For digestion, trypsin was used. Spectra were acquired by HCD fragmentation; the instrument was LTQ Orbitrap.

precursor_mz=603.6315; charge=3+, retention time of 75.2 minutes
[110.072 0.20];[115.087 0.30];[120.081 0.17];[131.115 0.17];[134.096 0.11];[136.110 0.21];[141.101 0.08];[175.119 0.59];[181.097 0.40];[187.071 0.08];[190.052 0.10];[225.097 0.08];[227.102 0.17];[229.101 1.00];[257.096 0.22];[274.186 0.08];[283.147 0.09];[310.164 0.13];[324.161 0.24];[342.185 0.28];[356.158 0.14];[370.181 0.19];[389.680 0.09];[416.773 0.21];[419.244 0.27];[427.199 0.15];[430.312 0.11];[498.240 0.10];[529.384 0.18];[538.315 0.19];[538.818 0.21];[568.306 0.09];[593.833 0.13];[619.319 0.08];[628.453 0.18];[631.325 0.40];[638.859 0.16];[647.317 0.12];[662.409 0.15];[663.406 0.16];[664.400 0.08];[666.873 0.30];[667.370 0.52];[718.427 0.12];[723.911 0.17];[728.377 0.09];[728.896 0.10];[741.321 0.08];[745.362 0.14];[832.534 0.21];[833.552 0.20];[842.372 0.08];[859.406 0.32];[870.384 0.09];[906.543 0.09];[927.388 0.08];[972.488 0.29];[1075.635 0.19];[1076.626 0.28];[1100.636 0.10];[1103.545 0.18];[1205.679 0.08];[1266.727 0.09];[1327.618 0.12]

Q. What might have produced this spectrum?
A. [Dimethyl]-NPEISHMLNNPDIMR
Confidence in the match: 85%
Alternatives: something else (15%)

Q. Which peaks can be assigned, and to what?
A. 110.072 is H immonium; 115.087 is a1+; 175.119 is y1+; 419.244 is y3+; 631.325 is y5+; 745.362 is y6+; 842.372 is y7-NH3+; 859.406 is y7+; 972.488 is y8+; 1103.545 is y9+; 1327.618 is y11+